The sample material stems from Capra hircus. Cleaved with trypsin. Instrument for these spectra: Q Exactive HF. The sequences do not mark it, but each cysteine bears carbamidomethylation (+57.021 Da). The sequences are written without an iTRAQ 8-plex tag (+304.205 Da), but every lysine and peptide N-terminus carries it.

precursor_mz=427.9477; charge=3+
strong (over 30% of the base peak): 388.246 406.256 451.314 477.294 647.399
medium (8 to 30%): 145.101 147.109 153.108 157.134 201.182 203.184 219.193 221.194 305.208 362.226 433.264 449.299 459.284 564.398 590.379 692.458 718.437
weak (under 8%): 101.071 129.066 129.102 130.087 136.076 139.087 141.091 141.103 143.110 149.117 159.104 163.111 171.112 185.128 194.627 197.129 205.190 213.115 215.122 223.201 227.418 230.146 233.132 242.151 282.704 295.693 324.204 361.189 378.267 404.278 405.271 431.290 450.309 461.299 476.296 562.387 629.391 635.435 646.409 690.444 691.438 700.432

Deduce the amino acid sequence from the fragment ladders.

Given a precursor m/z of 427.9477 and a charge of 3+, the neutral mass equals 1280.821 Da.

Take water plus a proton (19.018) as the start and read the y series from the C-terminus:
y1 451.314: +432.296 = K(+304.21)
y2 564.398: +113.084 = L/I
y3 635.435: +71.037 = A
y4 692.458: +57.023 = G
The last y ion falls 589.37 short of MH+, which corresponds to a gap that may be V + W, after taking off the terminal +304.21 (this step gives no order)

The b-ion series, read from the N-terminus, with a start of 1.007 (one proton):
b1 406.256: +405.249 = T with the terminal +304.21
b2 477.294: +71.038 = A
b3 590.379: +113.085 = L/I
b4 647.399: +57.020 = G
b5 718.437: +71.038 = A
What remains between the final b ion and the whole peptide (MH+, less water)? 545.38 = a gap that may be K(+304.21) + L/I (this step gives no order)

The spectrum is assigned to TAIGALK, calculated mass 1280.828 Da. Note that the steps do not separate L from I.

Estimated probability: 0.99
Explained peaks: 451.314 (y1) | 564.398 (y2) | 282.704 (y2²⁺) | 635.435 (y3) | 692.458 (y4) | 406.256 (b1) | 477.294 (b2) | 590.379 (b3) | 647.399 (b4) | 718.437 (b5) | 459.284 (b2-H2O) | 629.391 (b4-H2O) | 700.432 (b5-H2O) | 378.267 (a1) | 449.299 (a2) | 562.387 (a3) | 690.444 (a5) | 101.071 (GA-CO internal) | 129.066 (GA internal) | 157.134 (AI-CO internal) | 171.112 (IG internal) | 185.128 (AI internal) | 242.151 (AIG internal) | 305.208 (intact tag)